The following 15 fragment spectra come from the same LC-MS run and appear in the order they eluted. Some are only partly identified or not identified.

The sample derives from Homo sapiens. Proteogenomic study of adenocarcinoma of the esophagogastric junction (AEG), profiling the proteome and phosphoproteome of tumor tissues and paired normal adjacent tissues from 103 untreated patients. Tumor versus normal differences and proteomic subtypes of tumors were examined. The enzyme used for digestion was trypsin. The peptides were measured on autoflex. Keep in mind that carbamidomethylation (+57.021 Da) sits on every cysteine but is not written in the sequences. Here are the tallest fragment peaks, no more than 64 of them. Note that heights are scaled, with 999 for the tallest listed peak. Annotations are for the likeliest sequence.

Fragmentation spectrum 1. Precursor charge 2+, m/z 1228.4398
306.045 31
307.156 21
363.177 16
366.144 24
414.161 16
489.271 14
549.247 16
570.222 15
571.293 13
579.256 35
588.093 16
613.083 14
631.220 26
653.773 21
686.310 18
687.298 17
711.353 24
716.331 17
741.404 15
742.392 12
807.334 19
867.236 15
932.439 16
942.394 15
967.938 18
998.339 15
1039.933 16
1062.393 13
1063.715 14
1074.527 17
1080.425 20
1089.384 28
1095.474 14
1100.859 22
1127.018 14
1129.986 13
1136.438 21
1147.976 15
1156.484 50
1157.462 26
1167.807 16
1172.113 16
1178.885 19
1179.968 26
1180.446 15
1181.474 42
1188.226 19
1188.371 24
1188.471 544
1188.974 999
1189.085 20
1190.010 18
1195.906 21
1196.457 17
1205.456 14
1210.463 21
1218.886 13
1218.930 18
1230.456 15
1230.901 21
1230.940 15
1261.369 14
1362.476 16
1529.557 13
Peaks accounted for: 579.256: y5+, 571.293: b5+, 686.310: b6+, 1089.384: b18-NH3++, 1196.457: prec-CH4SO++
Possible sequences:
1) LRGEDDY(ph)NM(ox)DENEAESETDK (prob. 35%)
2) LRGEDDYNM(ox)DENEAES(ph)ETDK (prob. 15%)
3) LRGEDDYNM(ox)DENEAESET(ph)DK (prob. 5%)
Too few site-determining ions to place the modification firmly.

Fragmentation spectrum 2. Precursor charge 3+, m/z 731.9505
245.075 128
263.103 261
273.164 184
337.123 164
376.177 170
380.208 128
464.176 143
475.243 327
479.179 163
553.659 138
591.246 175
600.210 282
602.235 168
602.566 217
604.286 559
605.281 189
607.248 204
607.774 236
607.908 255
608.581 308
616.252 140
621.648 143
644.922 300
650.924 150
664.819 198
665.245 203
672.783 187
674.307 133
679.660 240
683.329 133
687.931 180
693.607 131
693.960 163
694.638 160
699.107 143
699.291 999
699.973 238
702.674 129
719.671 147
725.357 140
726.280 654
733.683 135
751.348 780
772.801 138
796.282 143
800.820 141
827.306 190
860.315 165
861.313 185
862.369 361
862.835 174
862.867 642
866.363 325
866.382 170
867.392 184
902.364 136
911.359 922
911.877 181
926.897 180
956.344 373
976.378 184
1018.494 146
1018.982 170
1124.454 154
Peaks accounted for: 475.243: y3+, 604.286: y4+, 751.348: y5+, 376.177: y5++, 866.382: y6+, 1124.454: y8+, 591.246: y9++, 672.783: y10++, 862.835: y13++, 911.359: y14++, 650.924: y15+++, 600.210: b11++, 860.315: b15++, 862.369: y14-H3PO4++, 902.364: y14-H2O++, 926.897: y15-H3PO4++, 699.291: prec-H3PO4+++, 726.280: prec-NH3+++, 245.075: internal-ED, 263.103: internal-DF, 479.179: internal-YGEE, 862.867: y14-H3PO4++ isotope, 867.392: y6+ isotope
Possible sequences:
1) GGEEPGRS(ph)YGEEDFEYHR (prob. 98%)

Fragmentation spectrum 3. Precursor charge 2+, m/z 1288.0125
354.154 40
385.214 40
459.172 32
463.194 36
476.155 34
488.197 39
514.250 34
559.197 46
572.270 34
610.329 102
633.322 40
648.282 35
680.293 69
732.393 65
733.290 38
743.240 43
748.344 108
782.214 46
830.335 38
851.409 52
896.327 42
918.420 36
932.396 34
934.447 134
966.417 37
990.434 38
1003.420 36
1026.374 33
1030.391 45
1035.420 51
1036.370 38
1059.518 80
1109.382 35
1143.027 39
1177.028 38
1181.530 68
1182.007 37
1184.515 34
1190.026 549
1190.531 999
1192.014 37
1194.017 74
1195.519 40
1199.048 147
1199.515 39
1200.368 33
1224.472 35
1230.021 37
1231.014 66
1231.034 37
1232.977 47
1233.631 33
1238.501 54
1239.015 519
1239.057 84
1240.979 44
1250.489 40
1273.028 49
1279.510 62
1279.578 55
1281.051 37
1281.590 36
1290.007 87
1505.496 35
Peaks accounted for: 633.322: y5+, 748.344: y6+, 610.329: b5+, 1279.578: b11+, 1036.370: b17++, 932.396: y8-H3PO4+, 1239.015: prec-H3PO4++, 1279.510: prec-NH3++
Possible sequences:
1) RLPQDHADSCVVS(ph)S(ph)DDEELSR (prob. 75%)
2) RLPQDHADS(ph)CVVSS(ph)DDEELSR (prob. 10%)
3) RLPQDHADS(ph)CVVS(ph)SDDEELSR (prob. 5%)
Too few site-determining ions to place the modification firmly.

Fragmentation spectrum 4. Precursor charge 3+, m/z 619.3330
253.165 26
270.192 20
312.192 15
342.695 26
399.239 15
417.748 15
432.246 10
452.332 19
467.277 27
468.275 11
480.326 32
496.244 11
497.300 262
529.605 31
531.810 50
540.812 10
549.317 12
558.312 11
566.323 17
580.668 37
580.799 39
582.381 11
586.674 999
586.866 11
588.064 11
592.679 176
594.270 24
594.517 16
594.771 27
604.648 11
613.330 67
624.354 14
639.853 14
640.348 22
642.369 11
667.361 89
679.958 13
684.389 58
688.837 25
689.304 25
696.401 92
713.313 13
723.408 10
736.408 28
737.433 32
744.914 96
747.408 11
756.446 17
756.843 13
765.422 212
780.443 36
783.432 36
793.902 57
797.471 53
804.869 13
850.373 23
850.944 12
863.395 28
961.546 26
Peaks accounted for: 496.244: y9++, 793.902: y15++, 529.605: y15+++, 270.192: b2+, 399.239: b3+, 744.914: y15-H3PO4++, 253.165: b2-NH3+, 586.674: prec-H3PO4+++, 613.330: prec-H2O+++
Possible sequences:
1) LREARAPASVLPAAT(ph)PR (prob. 50%)
2) LREARAPAS(ph)VLPAATPR (prob. 10%)
Too few site-determining ions to place the modification firmly.

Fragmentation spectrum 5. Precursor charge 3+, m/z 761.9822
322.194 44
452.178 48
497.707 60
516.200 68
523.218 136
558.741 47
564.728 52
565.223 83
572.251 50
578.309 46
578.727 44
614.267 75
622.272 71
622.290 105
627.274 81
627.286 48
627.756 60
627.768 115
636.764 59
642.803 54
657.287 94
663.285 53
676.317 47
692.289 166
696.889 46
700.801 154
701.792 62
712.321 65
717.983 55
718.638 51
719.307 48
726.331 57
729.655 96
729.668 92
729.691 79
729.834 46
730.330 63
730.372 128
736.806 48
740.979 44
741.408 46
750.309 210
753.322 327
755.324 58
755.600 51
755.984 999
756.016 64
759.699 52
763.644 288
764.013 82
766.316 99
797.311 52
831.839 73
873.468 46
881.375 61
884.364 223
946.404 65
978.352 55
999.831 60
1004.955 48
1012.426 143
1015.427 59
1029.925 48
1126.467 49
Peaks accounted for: 523.218: y4+, 622.290: y5+, 753.322: y6+, 884.364: y7+, 1012.426: y8+, 627.286: y10++, 516.200: b9++, 636.764: b11++, 700.801: b12++, 766.316: b13++, 831.839: b14++, 881.375: b15++, 497.707: y8-H2O++, 676.317: b6-H3PO4+, 1126.467: b10-H2O+, 627.768: b11-H2O++, 692.289: b12-NH3++, 755.984: prec-H2O+++
Possible sequences:
1) EPS(ph)RHSAGELQQMMVECSK (prob. 45%)
2) EPSRHS(ph)AGELQQMMVECSK (prob. 40%)
Too few site-determining ions to place the modification firmly.

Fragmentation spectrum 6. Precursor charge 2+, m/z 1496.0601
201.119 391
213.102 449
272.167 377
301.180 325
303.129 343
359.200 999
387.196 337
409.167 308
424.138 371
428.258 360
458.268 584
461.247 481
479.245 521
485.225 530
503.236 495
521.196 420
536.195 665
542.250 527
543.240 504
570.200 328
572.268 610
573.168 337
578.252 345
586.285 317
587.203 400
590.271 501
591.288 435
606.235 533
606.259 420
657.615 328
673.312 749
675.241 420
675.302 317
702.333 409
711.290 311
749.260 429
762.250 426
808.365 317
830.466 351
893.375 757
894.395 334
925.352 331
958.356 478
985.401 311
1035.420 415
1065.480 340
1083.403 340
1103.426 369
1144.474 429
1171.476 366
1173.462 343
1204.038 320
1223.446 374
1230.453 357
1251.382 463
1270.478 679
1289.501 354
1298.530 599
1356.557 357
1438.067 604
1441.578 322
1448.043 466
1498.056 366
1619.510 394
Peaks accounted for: none
Possible sequences: unknown

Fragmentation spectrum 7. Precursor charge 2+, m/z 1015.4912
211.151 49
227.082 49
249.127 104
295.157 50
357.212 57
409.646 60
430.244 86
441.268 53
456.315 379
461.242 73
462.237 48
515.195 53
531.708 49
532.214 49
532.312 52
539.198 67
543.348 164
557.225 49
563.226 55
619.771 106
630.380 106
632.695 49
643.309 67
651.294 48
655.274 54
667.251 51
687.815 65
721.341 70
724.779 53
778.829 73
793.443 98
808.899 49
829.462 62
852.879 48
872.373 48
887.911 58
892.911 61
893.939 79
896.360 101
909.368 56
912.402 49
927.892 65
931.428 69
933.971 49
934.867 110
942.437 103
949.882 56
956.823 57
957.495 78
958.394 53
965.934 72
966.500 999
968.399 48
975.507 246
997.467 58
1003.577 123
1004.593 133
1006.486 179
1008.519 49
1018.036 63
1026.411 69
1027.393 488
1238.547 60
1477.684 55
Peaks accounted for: 456.315: y4+, 543.348: y5+, 630.380: y6+, 793.443: y7+, 1003.577: y9+, 539.198: b4+, 667.251: b6+, 896.360: b8+, 1027.393: b9+, 892.911: b16++, 942.437: b17++, 778.829: b14-H2O++, 966.500: prec-H3PO4++, 1006.486: prec-H2O++
Possible sequences:
1) RS(ph)SQGATQMPLYSSPIVK (prob. 55%)
2) RSS(ph)QGATQMPLYSSPIVK (prob. 40%)
Too few site-determining ions to place the modification firmly.

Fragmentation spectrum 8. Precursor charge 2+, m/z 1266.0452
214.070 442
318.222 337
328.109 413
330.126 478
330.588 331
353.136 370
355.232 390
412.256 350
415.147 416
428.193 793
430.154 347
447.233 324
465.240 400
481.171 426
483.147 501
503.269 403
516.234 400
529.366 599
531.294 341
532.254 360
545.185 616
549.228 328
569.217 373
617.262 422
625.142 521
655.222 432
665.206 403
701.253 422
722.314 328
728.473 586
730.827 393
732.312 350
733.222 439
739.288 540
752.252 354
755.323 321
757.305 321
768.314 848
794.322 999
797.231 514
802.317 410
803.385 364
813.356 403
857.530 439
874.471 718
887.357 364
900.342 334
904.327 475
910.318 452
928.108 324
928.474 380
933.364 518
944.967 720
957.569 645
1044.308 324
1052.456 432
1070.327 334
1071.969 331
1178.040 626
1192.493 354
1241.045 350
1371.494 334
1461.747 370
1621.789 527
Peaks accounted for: 529.366: y5+, 728.473: y7+, 957.569: y9+, 1461.747: y14+, 1621.789: y15+, 944.967: y18++, 797.231: b8+, 910.318: b9+, 430.154: b5-H3PO4+, 545.185: b6-H3PO4+, 625.142: b6-H2O+, 412.256: internal-AQVL, 415.147: internal-SDDP, 428.193: internal-PGIC
Possible sequences:
1) T(ph)SGSDDPGICSNTDSTQAQVLLGK (prob. 35%)
2) TSGS(ph)DDPGICSNTDSTQAQVLLGK (prob. 30%)
3) TS(ph)GSDDPGICSNTDSTQAQVLLGK (prob. 25%)
Too few site-determining ions to place the modification firmly.

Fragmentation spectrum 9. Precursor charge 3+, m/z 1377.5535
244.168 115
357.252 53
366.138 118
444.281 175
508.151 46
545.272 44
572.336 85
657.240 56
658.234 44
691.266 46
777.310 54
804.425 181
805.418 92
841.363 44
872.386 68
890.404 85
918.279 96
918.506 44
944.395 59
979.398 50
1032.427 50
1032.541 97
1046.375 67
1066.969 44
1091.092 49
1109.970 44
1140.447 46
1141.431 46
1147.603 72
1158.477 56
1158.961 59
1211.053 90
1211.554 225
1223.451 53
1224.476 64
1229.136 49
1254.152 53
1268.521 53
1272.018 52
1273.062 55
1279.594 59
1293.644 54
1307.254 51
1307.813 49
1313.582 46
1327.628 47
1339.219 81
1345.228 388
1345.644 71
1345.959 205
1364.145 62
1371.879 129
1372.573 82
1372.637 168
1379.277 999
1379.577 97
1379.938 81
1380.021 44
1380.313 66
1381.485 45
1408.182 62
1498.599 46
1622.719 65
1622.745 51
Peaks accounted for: 244.168: y2+, 357.252: y3+, 444.281: y4+, 572.336: y5+, 804.425: y7+, 1032.541: y9+, 979.398: y17++, 1158.477: y20++, 918.279: b7+, 1046.375: b8+, 1622.719: y29-H3PO4++, 691.266: b6-H3PO4+, 1371.879: prec-NH3+++
Possible sequences:
1) YVES(ph)DDEKPLDDETVNEDASNENS(ph)ENDITMQSLPK (prob. 50%)
2) YVES(ph)DDEKPLDDETVNEDAS(ph)NENSENDITMQSLPK (prob. 30%)
3) YVES(ph)DDEKPLDDET(ph)VNEDASNENSENDITMQSLPK (prob. 10%)
Too few site-determining ions to place the modification firmly.

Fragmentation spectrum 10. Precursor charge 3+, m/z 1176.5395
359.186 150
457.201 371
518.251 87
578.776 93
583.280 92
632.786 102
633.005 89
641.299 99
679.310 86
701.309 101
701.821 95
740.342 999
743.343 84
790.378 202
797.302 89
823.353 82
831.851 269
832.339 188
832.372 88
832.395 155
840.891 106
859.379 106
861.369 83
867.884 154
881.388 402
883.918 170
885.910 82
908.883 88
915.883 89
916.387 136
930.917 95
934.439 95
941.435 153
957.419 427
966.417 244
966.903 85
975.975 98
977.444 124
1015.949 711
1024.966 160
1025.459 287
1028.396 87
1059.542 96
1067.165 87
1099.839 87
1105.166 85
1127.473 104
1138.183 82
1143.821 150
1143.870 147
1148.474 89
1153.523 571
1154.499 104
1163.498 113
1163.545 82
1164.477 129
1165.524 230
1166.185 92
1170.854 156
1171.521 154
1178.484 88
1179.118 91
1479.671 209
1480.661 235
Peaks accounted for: 359.186: y3+, 583.280: y5+, 941.435: y8+, 1153.523: y10+, 641.299: y11++, 1479.671: y13+, 740.342: y13++, 883.918: y16++, 1105.166: y29+++, 457.201: b4+, 831.851: b14++, 881.388: b15++, 1024.966: b18++, 632.786: y11-NH3++, 1163.545: b10-NH3+, 701.309: b12-NH3++, 823.353: b14-NH3++, 832.395: b15-H3PO4++, 915.883: b16-H2O++, 916.387: b16-NH3++, 966.417: b17-H2O++, 966.903: b17-NH3++, 975.975: b18-H3PO4++, 1015.949: b18-H2O++, 1143.870: prec-H3PO4+++, 1170.854: prec-NH3+++, 1025.459: b18++ isotope, 1480.661: y13+ isotope
Possible sequences:
1) VDNQPEELVRS(ph)AEDVSTVPTQPDNPFSHPDK (prob. 90%)

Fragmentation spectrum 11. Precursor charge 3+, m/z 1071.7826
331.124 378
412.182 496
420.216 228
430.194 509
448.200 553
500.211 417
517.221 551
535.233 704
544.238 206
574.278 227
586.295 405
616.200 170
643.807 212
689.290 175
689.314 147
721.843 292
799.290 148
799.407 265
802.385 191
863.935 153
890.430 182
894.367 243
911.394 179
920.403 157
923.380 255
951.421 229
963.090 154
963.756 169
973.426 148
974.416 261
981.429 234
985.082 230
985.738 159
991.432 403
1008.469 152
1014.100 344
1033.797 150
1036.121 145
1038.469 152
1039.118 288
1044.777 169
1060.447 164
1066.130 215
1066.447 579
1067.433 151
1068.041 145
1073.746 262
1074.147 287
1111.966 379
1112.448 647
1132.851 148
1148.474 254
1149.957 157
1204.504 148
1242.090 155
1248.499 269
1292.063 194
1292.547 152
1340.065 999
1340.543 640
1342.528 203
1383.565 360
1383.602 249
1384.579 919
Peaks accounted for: 574.278: y4+, 689.290: y5+, 802.385: y6+, 586.295: y9++, 643.807: y10++, 721.843: y12++, 911.394: y15++, 1111.966: y19++, 1204.504: y21++, 1340.065: y24++, 1383.565: y25++, 448.200: b5+, 535.233: b6+, 920.403: b10+, 991.432: b11+, 331.124: b4-H2O+, 430.194: b5-H2O+, 517.221: b6-H2O+, 973.426: b11-H2O+, 974.416: b11-NH3+, 1039.118: prec-H3PO4+++, 1066.130: prec-NH3+++
Possible sequences:
1) SSSSVSPSSNAPGSCS(ph)PDGVDQQLLDDFHR (prob. 75%)
2) SSSSVSPSSNAPGS(ph)CSPDGVDQQLLDDFHR (prob. 15%)
Too few site-determining ions to place the modification firmly.

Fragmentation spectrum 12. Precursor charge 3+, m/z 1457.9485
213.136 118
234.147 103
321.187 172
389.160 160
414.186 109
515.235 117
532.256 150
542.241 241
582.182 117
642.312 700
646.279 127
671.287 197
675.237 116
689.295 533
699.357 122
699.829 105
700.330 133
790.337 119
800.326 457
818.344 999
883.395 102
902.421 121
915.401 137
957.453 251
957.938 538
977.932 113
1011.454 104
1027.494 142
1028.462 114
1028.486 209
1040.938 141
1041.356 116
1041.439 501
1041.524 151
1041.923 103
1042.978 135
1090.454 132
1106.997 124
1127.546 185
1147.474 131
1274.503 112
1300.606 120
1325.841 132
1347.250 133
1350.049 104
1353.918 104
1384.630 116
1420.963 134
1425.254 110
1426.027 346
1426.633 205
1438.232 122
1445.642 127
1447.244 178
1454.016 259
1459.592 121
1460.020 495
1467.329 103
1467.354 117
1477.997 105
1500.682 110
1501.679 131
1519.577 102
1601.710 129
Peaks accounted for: 234.147: y2+, 642.312: y6+, 1500.682: y16+, 1601.710: y17+, 957.453: y20++, 1040.938: y21++, 1090.454: y22++, 1350.049: y26++, 689.295: b6+, 818.344: b7+, 915.401: b8+, 1028.486: b9+, 1127.546: b10+, 1426.633: y15-NH3+, 542.241: b5-H2O+, 671.287: b6-H2O+, 800.326: b7-H2O+, 1501.679: y16+ isotope
Possible sequences:
1) VTEETEEPIVECQECETEVS(ph)PSQTGGSSGDLGDISSFSSK (prob. 80%)
2) VTEETEEPIVECQECETEVSPS(ph)QTGGSSGDLGDISSFSSK (prob. 5%)
Too few site-determining ions to place the modification firmly.

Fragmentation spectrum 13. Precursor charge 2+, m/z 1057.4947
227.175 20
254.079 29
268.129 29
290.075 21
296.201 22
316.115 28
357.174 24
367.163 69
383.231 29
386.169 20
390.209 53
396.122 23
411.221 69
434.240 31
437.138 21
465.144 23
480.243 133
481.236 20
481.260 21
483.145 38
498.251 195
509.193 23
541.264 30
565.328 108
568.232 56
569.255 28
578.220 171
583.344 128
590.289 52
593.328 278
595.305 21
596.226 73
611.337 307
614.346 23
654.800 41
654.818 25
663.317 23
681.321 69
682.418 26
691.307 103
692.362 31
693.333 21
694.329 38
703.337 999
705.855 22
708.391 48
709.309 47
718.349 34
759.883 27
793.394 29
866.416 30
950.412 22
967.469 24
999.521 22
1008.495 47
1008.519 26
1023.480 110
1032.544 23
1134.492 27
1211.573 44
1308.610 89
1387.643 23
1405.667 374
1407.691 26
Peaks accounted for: 390.209: y3+, 590.289: y5+, 718.349: y6+, 1023.480: y9+, 1211.573: y11+, 1308.610: y12+, 654.818: y12++, 1405.667: y13+, 703.337: y13++, 759.883: y14++, 227.175: b2+, 509.193: b4+, 596.226: b5+, 709.309: b6+, 1387.643: y13-H2O+, 694.329: y13-H2O++, 296.201: b3-H3PO4+, 411.221: b4-H3PO4+, 498.251: b5-H3PO4+, 578.220: b5-H2O+, 611.337: b6-H3PO4+, 691.307: b6-H2O+, 708.391: b7-H3PO4+, 568.232: a5+, 681.321: a6+, 1008.495: prec-H3PO4++, 483.145: internal-LS(ph)DS, 541.264: internal-PPSTGT
Possible sequences:
1) LLS(ph)DSLPPSTGTFQEAQSR (prob. 95%)

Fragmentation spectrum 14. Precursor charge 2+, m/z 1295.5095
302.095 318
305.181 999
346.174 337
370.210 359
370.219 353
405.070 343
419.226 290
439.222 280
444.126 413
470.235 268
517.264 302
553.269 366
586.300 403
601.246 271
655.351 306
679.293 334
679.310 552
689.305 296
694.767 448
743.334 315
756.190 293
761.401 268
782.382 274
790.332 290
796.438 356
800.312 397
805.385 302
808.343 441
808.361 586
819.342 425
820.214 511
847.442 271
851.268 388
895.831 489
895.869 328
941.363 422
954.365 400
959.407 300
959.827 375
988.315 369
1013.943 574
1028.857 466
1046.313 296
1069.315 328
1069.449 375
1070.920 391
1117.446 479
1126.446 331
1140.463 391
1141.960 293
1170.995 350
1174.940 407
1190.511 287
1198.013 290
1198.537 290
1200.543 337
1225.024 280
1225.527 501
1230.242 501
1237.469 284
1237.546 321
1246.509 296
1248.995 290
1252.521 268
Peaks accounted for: 305.181: y3+, 419.226: y4+, 679.310: y6+, 1174.940: y19++, 370.210: b3+, 1028.857: y17-NH3++, 586.300: b5-H3PO4+, 796.438: b7-H3PO4+
Possible sequences:
1) LQQFS(ph)PLS(ph)DYEGQEEEMNGTK (prob. 60%)
2) LQQFS(ph)PLSDY(ph)EGQEEEMNGTK (prob. 30%)
Too few site-determining ions to place the modification firmly.

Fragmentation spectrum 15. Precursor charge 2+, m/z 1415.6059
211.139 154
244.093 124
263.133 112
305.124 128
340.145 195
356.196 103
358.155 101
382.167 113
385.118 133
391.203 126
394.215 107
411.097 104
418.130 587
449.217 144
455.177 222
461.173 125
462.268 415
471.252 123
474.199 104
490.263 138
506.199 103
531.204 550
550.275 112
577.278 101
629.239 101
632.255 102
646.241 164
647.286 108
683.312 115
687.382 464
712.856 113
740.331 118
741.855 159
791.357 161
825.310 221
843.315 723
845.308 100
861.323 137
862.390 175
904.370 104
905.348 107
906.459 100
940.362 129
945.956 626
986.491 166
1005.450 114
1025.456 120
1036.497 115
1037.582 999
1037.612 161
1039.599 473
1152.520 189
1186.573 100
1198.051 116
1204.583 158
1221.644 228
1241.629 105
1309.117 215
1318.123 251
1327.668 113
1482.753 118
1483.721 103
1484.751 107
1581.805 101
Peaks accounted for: 462.268: y4+, 687.382: y6+, 1037.582: y9+, 1204.583: y10+, 418.130: b3+, 531.204: b4+, 646.241: b5+, 861.323: b7+, 1186.573: y10-H2O+, 1221.644: y11-H3PO4+, 1198.051: y21-H2O++, 843.315: b7-H2O+, 940.362: b8-H2O+, 1152.520: b10-H2O+, 244.093: internal-DQ
Possible sequences:
1) (ac)-MEDLDQSPLVSSS(ph)DS(ph)PPRPQPAFK (prob. 30%)
2) (ac)-MEDLDQS(ph)PLVSSSDS(ph)PPRPQPAFK (prob. 25%)
3) (ac)-MEDLDQSPLVS(ph)SSDS(ph)PPRPQPAFK (prob. 20%)
4) (ac)-MEDLDQSPLVSS(ph)SDS(ph)PPRPQPAFK (prob. 15%)
Too few site-determining ions to place the modification firmly.